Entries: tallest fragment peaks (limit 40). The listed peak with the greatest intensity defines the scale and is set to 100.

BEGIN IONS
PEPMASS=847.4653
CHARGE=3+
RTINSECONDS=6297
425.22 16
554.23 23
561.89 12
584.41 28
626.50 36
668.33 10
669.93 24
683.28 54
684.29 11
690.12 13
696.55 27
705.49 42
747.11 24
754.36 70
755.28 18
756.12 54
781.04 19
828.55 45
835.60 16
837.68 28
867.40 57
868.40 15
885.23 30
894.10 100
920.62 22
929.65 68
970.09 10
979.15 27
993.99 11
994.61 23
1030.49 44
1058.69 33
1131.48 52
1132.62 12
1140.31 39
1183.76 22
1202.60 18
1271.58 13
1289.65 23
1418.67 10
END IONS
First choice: IIK(tmt)PVLTQESATYIAEEYSR
Est. probability: 0.99
Alternative assignments: nothing close
Molecular formula: C112[13C]4H187N26[15N]O36; Calculated mass: 2539.3737 Da; Explained intensity: 93%; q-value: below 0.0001; Protein match: DNA replication licensing factor MCM3 (MCM3, P25205); Protein's organism: Homo sapiens; Neutral mass: 2539.374 Da
Assignments: y3 = 425.22; y4 = 554.23; y5 = 683.28; y6 = 754.36; y7 = 867.40; y8 = 1030.49; y9 = 1131.48; y10 = 1202.60; y11 = 1289.65; y12 = 1418.67; y17++ = 979.15; b3 = 584.41; b8++ = 561.89; b9++ = 626.50; b10++ = 669.93; b11++ = 705.49; b12++ = 756.12; b13++ = 837.68; b14++ = 894.10; b15++ = 929.65; b16++ = 993.99; b17++ = 1058.69; b18++ = 1140.31; b19++ = 1183.76; y11-H2O = 1271.58; y17-H2O++ = 970.09; b11-H2O++ = 696.55; b12-H2O++ = 747.11; b13-H2O++ = 828.55; b14-H2O++ = 885.23; b15-H2O++ = 920.62; y5 iso1 = 684.29; y6 iso1 = 755.28; y7 iso1 = 868.40; y9 iso1 = 1132.62

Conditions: Species sampled: Homo sapiens. Live SH-SY5Y cells treated with probe (5 µM) ± competitor (25 µM) 30 min; lysis, CuAAC click to biotin-azide, MeOH/CHCl3 precipitation, reduction/alkylation, streptavidin enrichment, on-bead trypsin digestion, TMT labelling, fractionation; Orbitrap Fusion Lumos. Experimental condition: strain: SH-SY5Y; material: cell lysate; extract: streptavidin enrichment of probe-labelled proteins. Proteolytic enzyme: trypsin. The mass spectrometer used was Orbitrap Fusion Lumos, with CID as the fragmentation method. MS2 resolution: low (0.5 m/z tolerance).